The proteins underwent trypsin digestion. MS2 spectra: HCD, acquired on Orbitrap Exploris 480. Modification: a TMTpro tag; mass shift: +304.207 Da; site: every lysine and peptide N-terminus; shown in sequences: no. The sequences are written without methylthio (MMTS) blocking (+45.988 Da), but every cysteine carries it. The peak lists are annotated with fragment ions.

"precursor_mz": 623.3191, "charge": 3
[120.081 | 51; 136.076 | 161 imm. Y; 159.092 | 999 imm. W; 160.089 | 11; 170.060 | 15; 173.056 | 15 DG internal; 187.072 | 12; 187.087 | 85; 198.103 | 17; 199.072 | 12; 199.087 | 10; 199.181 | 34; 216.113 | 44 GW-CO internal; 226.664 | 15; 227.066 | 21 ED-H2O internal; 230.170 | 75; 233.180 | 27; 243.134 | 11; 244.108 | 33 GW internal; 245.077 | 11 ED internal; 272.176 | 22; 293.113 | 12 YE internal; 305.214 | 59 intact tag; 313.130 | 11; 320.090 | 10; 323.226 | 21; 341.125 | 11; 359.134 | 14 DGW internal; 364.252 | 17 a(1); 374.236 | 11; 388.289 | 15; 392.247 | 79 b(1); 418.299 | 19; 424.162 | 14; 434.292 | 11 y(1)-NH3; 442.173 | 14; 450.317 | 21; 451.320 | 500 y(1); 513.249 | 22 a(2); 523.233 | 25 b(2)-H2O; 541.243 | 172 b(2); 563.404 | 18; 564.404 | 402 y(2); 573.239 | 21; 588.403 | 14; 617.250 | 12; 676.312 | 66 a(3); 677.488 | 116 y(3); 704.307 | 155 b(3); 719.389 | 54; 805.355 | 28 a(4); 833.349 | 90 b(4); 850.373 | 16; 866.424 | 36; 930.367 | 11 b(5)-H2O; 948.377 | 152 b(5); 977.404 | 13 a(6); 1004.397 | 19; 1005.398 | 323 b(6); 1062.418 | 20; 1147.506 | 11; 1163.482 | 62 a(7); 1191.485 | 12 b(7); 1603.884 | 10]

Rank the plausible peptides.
{"SCYEDGWLIK": "confident"}

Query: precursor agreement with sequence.
The theoretical value, m/z 623.3241, yields a relative error of -8.0 ppm.

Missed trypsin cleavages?
No.

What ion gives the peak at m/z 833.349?
The peak at m/z 833.349 is assigned to b(4), which represents the first 4 residues (SCYE), charge 1+.